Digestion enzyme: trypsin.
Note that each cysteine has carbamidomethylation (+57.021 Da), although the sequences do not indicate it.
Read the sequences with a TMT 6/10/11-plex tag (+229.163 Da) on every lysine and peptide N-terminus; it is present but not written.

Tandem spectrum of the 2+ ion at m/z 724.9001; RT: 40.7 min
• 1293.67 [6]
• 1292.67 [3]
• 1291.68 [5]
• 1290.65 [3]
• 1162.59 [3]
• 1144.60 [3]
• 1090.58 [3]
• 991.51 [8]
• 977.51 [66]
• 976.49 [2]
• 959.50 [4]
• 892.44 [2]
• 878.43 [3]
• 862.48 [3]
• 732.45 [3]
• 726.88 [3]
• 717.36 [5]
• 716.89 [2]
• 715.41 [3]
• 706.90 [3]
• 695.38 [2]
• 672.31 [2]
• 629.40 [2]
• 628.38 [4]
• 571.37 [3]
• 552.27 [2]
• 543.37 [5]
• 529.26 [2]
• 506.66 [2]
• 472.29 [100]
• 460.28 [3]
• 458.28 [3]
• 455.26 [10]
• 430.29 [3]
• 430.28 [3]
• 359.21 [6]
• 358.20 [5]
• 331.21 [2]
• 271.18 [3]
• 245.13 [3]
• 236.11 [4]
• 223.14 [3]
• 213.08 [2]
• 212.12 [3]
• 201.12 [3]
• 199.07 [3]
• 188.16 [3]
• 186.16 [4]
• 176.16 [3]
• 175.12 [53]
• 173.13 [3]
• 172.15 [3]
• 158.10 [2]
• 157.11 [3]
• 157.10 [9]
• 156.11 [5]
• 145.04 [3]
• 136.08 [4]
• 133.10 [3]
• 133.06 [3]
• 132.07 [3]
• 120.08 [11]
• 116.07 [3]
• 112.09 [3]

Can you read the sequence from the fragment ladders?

The neutral mass of the precursor (m/z 724.9001, 2+) is 1447.786 Da.

y fragments, read from the C-terminus, starting with one water and one proton (19.018):
y1 175.12: +156.10 = R
y 472.29: +297.17 = residues left unassigned
y 878.43: +406.14 = residues left unassigned
y 991.51: +113.08 = L/I
y 1090.58: +99.07 = V
Going from the last y ion to the whole peptide (MH+): 358.21 = E with the terminal +229.16

The b-ion series, read from the N-terminus, with a start of 1.007 (one proton):
b1 359.21: +358.20 = E with the terminal +229.16
b2 458.28: +99.07 = V
b3 571.37: +113.09 = L/I
b4 628.38: +57.01 = G
b5 715.41: +87.03 = S
b6 862.48: +147.07 = F
b7 977.51: +115.03 = D

These singly charged ions give only part of the sequence: EVLGSFD(297.17 Da)R. Leu and Ile weigh the same, so both are written L.

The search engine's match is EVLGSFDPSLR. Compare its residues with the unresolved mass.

297.17: PSL, 297.169 by calculation
Total: 1447.787 Da calculated, 1447.786 Da from the precursor.

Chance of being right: 0.99
Peak annotations: y1 at 175.12; y4 at 472.29; y8 at 878.43; y9 at 991.51; y10 at 1090.58; b1 at 359.21; b2 at 458.28; b3 at 571.37; b4 at 628.38; b5 at 715.41; b6 at 862.48; b7 at 977.51; y1-18 at 157.11; y3-17 at 358.20; y4-17 at 455.26; y6-17 at 717.36; b7-18 at 959.50; a1 at 331.21; a2 at 430.29; a3 at 543.37; int. SL at 201.12; imm R-17 at 112.09; imm F at 120.08